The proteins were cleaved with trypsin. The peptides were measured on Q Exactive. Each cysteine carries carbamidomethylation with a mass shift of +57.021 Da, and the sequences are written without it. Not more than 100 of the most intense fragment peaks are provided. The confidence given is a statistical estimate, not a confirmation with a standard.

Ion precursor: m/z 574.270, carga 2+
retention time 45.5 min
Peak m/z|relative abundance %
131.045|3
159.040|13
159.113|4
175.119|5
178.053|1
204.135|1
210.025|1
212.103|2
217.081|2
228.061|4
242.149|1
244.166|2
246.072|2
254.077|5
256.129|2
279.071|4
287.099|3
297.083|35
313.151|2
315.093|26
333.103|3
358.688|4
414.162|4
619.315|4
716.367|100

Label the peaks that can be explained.
175.119 -> y(1), 619.315 -> y(6), 716.367 -> y(7), 358.688 -> y(7)++, 159.040 -> b(1), 246.072 -> b(2), 333.103 -> b(3), 228.061 -> b(2)-H2O, 315.093 -> b(3)-H2O, 414.162 -> b(4)-H2O, 131.045 -> a(1), 212.103 -> int(PN), 313.151 -> int(PNT)

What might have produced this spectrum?
(+43.01)-DSSVPNTGTAR (prob. 0.90)